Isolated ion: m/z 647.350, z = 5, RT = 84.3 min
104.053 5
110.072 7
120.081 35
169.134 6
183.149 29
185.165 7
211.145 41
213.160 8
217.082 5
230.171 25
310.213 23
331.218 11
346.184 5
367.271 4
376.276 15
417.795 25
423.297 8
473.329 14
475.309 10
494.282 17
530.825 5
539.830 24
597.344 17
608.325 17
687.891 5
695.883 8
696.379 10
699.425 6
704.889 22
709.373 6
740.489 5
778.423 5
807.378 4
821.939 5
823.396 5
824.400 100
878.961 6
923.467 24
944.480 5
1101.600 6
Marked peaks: 824.400 (b5), 211.145 (internal PL), 120.081 (immonium F), 183.149 (internal PL-28), 230.171 (tag ion), 417.795 (y3(2+)), 539.830 (y5(2+)), 923.467 (b6), 310.213 (internal VPL), 704.889 (y8(2+)), 494.282 (b2), 608.325 (b3), 597.344 (y6(2+)), 376.276 (y1), 331.218 (b1), 696.379 (y8-17(2+)), 475.309 (y4(2+)), 423.297 (internal PLVL), 695.883 (y8-18(2+)), 213.160 (internal LV), 185.165 (internal LV-28), 709.373 (b4), 878.961 (y11(2+)), 104.053 (immonium M), 778.423 (y9(2+)), 821.939 (y10(2+)), 530.825 (y5-18(2+)), 944.480 (y12(2+)), 217.082 (internal TD), 367.271 (y2(2+)), 807.378 (b5-17)
Putative peptide: (+229.16)-TYNTDVPLVLMNSFNTDEDTK(+229.16)K(+229.16) 0.99
Theoretical neutral mass: 3231.6942 Da
Matched intensity: 90%
Bonds covered: 17 of 21
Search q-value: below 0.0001
Source protein: UTP--glucose-1-phosphate uridylyltransferase (Ugp2, Q91ZJ5)
Taxon: Mus musculus
Observed mass: 3231.714 Da
Order not shown by the fragments: P7-L10, N15-T16

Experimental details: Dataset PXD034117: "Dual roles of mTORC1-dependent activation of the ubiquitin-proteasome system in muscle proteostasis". The specimen is from Mus musculus. Digest: trypsin. The data come from Q Exactive HF.